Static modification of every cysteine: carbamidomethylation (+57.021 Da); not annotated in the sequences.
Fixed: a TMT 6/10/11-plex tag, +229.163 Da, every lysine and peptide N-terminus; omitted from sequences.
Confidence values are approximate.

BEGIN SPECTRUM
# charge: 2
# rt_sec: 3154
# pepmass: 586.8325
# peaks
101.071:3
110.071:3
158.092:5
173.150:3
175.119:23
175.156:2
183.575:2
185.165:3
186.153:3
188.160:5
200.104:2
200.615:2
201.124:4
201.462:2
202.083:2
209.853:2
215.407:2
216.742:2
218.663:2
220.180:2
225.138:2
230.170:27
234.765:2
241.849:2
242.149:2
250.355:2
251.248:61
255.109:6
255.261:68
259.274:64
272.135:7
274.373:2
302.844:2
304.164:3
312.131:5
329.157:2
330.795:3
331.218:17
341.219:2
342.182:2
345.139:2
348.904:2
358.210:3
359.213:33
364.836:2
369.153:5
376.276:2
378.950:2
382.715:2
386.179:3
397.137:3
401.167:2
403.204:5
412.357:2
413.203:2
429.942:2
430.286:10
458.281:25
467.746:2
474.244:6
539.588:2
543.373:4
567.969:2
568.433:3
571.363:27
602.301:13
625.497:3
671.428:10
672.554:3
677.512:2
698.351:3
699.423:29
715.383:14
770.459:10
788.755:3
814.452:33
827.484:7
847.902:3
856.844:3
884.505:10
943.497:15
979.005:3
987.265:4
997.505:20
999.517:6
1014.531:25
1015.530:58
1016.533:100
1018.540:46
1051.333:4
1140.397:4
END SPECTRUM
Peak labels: 175.119 y1; 403.204 y4; 474.244 y5; 602.301 y6; 715.383 y7; 814.452 y8; 359.213 b1; 458.281 b2; 571.363 b3; 699.423 b4; 770.459 b5; 827.484 b6; 884.505 b7; 158.092 y1-NH3; 272.135 y2-NH3; 329.157 y3-NH3; 386.179 y4-NH3; 698.351 y7-NH3; 331.218 a1; 430.286 a2; 543.373 a3; 671.428 a4; 341.219 int. VLQ; 101.071 Imm-Q; 230.170 cleaved tag
Top hit: EVLQAGGNR
Confidence: near certain, 99%
Mods: only the fixed ones
Chemical formula: C46[13C]4H86N15[15N]O16
Calculated monoisotopic mass: 1171.6512 Da
Error: -0.7 ppm
Matched intensity: 35%
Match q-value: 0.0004
From protein: Uncharacterized protein (MGAL_10B060076, A0A8B6C0E1)
Protein's organism: Mytilus galloprovincialis
Measured neutral mass: 1171.650 Da

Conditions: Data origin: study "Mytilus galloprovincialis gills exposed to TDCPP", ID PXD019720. The material is from Mytilus galloprovincialis. Experimental condition: run type: fraction series; material: gills; mixed conditions: control, solvent control (acetone) and TDCPP 10 µg/L at 7 and 28 days; extract: high pH reversed-phase peptide fraction; fraction: fraction 3. Proteins were digested with trypsin. Mass spectrometer: LTQ Orbitrap Elite.